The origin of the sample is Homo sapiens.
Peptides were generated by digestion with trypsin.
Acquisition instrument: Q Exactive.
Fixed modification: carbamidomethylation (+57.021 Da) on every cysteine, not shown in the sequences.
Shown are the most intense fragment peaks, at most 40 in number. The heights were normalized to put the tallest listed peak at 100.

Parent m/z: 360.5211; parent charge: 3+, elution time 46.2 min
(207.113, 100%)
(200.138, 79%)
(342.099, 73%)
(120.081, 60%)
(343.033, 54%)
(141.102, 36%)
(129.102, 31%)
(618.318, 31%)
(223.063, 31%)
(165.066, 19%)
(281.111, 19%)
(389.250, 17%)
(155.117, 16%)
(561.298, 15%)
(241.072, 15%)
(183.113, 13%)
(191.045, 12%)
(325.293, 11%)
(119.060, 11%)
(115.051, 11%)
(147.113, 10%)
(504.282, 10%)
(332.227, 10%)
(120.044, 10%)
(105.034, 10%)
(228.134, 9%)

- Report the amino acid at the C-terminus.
  Lysine, K.

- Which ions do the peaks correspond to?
  147.113	y1 +K
389.250	y2 +K[GG]
504.282	y3 +D
618.318	y4 +N
228.134	b2 +NI
129.102	y1-H2O
200.138	a2
120.081	imm. F

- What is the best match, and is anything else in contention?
  1. NISFNDK[GG]K, probability 99%

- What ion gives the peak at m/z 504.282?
  The ion y3 accounts for m/z 504.282: the last 3 residues (DKK), charge 1+.